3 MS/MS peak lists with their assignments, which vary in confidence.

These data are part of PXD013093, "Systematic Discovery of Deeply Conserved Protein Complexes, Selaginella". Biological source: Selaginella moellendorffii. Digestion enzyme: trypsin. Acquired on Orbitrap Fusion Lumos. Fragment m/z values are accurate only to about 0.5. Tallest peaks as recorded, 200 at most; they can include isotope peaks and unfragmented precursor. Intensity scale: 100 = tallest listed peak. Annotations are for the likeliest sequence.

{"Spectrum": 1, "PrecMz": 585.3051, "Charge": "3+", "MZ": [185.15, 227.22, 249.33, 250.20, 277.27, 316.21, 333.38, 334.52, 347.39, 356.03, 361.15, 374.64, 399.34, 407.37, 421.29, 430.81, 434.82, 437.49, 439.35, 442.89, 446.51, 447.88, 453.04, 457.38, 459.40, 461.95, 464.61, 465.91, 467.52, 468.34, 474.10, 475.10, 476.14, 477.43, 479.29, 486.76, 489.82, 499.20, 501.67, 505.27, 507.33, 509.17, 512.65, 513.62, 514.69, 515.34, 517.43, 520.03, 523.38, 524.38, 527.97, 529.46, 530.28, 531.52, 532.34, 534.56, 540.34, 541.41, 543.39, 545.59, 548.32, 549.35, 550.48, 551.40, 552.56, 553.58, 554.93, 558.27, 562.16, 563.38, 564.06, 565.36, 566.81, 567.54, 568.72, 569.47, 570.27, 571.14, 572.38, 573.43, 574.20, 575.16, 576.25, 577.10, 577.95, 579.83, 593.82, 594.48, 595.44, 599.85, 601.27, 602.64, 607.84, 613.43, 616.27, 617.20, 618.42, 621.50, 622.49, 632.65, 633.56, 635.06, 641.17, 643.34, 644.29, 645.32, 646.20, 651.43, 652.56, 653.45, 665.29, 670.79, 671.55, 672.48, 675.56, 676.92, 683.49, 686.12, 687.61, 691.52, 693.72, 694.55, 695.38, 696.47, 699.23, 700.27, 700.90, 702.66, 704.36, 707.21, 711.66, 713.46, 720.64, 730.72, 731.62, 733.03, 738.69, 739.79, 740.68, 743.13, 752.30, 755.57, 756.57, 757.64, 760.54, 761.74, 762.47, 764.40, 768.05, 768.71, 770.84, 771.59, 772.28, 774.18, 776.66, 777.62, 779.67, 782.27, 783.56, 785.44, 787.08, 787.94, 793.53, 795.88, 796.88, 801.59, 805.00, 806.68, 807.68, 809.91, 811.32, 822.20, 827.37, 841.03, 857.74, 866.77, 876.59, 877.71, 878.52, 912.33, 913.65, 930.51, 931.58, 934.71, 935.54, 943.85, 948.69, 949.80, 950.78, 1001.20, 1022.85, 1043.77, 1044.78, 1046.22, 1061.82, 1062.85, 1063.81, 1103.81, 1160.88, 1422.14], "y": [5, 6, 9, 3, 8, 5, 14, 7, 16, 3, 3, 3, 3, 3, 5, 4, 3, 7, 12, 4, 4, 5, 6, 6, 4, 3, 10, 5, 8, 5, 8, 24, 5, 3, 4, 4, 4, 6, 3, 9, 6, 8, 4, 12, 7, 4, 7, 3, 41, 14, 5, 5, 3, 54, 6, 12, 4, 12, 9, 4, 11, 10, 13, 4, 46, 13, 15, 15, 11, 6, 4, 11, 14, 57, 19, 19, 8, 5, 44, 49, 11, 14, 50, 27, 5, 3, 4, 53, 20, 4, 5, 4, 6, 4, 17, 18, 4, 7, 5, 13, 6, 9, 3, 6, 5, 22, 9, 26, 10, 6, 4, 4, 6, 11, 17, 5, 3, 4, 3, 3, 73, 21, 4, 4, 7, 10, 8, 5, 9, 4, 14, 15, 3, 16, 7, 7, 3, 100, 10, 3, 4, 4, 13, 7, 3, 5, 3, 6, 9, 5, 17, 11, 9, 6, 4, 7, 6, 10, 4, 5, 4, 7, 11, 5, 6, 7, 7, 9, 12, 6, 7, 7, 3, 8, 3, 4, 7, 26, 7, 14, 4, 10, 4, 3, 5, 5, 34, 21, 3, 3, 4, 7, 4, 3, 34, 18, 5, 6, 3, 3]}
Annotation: 333.38 [y_2], 523.38 [y_3], 594.48 [y_4], 693.72 [y_5], 806.68 [y_6], 1103.81 [y_9], 552.56 [y_9++], 739.79 [y_12++], 277.27 [b_2], 651.43 [b_5], 948.69 [b_8], 475.10 [b_8++], 1061.82 [b_9], 531.52 [b_9++], 1160.88 [b_10], 711.66 [b_12++], 675.56 [y_5-H2O], 249.33 [a_2], 347.39 [y_5++ or b_3-NH3], 439.35 [b_7++ or y_7++], 877.71 [y_7 or b_7], 524.38 [y_3 13C], 595.44 [y_4 13C], 652.56 [b_5 13C], 694.55 [y_5 13C], 949.80 [b_8 13C], 1062.85 [b_9 13C]
Possible identities:
1. YLSTWPEALVAW[Trp->Kynurenin]WK: probable, 85%
2. YLSTWPEALVAWW[Trp->Kynurenin]K: outside chance, 5%
The peaks do not settle the modification site.

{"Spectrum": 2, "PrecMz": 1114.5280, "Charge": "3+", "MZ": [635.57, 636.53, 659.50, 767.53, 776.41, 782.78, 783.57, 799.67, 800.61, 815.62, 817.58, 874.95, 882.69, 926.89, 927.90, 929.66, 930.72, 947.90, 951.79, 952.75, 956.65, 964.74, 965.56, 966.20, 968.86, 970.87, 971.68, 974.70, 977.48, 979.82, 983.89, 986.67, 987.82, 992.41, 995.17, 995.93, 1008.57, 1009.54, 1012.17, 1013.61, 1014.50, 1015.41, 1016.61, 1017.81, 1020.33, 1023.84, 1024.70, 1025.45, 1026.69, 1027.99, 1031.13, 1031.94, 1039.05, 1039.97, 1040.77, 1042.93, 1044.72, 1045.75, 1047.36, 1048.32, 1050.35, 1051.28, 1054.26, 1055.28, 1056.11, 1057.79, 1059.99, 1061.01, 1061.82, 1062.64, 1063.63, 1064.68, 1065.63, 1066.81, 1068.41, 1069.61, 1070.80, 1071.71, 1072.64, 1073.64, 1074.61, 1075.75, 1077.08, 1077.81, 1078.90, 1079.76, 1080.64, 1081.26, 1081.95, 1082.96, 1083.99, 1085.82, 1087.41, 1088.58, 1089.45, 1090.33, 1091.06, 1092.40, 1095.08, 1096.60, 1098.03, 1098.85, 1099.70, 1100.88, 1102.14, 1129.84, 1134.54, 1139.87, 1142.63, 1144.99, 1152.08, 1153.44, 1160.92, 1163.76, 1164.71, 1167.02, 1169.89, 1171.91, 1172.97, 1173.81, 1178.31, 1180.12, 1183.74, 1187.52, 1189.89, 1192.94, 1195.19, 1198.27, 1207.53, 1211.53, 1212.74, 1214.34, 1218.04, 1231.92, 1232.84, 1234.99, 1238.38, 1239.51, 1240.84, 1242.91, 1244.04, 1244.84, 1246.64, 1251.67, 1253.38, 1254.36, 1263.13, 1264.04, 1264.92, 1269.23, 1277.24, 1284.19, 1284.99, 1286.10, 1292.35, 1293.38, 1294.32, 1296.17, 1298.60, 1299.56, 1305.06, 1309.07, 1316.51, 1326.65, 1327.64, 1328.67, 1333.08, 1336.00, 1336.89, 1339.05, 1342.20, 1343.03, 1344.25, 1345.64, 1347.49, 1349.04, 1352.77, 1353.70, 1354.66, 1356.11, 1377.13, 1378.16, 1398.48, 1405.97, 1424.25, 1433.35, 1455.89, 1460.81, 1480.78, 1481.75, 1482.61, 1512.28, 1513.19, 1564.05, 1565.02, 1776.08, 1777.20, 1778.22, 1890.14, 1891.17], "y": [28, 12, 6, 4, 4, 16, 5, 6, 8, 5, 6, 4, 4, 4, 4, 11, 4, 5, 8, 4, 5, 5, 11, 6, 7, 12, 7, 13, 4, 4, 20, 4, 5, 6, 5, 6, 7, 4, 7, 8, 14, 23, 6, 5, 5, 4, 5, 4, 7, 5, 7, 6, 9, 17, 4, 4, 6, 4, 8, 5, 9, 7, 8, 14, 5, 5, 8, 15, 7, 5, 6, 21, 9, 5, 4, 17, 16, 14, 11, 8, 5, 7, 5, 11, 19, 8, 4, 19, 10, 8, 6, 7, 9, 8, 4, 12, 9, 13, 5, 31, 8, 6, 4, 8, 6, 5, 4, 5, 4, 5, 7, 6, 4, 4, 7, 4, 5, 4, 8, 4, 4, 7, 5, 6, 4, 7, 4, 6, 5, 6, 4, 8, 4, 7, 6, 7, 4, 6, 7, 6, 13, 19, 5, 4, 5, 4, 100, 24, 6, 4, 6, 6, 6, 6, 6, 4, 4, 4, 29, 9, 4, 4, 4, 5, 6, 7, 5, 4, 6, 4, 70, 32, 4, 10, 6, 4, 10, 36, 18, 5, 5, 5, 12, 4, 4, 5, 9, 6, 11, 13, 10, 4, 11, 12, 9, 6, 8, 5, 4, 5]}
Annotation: no ion series assigned
Possible identities: unassigned

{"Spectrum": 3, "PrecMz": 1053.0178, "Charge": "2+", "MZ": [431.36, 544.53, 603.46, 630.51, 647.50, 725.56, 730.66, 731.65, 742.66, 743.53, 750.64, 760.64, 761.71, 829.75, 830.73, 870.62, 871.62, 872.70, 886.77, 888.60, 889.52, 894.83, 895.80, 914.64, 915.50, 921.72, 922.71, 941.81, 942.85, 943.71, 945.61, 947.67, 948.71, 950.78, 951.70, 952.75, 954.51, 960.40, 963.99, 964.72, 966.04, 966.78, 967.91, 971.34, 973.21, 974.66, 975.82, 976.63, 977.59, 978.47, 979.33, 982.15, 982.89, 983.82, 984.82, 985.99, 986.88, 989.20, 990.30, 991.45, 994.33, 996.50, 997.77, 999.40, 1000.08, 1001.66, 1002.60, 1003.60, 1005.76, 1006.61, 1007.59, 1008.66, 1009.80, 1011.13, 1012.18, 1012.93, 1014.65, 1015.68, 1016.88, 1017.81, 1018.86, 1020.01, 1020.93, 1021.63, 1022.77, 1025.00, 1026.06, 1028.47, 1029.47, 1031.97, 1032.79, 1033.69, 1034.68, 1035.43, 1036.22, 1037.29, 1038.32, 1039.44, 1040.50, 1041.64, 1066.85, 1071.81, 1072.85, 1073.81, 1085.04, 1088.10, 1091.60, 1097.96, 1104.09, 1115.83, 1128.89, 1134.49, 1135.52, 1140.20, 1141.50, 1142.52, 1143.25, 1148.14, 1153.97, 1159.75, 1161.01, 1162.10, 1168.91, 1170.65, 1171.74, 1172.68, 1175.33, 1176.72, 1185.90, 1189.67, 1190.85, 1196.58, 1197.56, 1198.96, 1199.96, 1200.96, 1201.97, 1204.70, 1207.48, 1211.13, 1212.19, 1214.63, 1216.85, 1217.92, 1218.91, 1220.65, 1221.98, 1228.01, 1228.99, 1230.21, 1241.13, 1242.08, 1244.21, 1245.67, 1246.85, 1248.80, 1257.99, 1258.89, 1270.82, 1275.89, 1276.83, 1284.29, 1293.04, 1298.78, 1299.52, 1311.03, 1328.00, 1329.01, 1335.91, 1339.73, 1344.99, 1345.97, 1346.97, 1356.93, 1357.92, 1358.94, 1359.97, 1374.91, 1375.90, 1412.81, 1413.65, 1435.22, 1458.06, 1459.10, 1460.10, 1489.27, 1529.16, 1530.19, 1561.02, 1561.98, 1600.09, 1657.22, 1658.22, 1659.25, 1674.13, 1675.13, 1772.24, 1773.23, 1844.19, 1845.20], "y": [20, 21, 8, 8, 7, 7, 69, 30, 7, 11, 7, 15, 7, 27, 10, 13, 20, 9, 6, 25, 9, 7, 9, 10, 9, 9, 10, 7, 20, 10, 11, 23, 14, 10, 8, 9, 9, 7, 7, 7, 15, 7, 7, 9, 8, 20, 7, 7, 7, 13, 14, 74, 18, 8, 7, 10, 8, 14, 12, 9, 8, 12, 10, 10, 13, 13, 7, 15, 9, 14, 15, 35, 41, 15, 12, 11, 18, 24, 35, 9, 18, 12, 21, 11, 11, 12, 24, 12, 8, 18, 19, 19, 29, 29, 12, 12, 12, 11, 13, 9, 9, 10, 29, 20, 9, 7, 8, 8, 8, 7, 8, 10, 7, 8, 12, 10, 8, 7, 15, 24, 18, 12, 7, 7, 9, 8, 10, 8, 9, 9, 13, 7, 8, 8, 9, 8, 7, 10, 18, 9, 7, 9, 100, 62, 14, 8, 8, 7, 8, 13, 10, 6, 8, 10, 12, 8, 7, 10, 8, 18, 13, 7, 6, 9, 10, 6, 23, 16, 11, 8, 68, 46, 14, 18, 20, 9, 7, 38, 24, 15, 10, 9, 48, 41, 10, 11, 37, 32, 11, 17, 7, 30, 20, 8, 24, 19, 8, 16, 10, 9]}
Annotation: 544.53 [y_5], 730.66 [y_6], 829.75 [y_7], 1072.85 [y_9], 1216.85 [y_11], 1344.99 [y_12], 1458.06 [y_13], 1529.16 [y_14], 1600.09 [y_15], 1657.22 [y_16], 1772.24 [y_17], 886.77 [y_17++], 647.50 [b_7], 760.64 [b_8], 888.60 [b_9], 945.61 [b_10], 1032.79 [b_11], 1275.89 [b_13], 1374.91 [b_14], 1561.02 [b_15], 1844.19 [b_18], 997.77 [y_8-H2O], 630.51 [b_7-NH3], 742.66 [b_8-H2O], 743.53 [b_8-NH3], 870.62 [b_9-H2O], 871.62 [b_9-NH3], 1014.65 [b_11-H2O], 431.36 [b_4-NH3 or y_4], 1015.68 [b_11-NH3 or y_8], 731.65 [y_6 13C], 761.71 [b_8 13C], 830.73 [y_7 13C], 872.70 [b_9-NH3 13C], 889.52 [b_9 13C], 1073.81 [y_9 13C], 1217.92 [y_11 13C], 1276.83 [b_13 13C], 1345.97 [y_12 13C], 1375.90 [b_14 13C], 1459.10 [y_13 13C], 1530.19 [y_14 13C], 1658.22 [y_16 13C], 1845.20 [b_18 13C]
Possible identities:
1. M[Oxidation]NADGAALQGSGWVWLGLNK picked at isotope +1: secure, 99%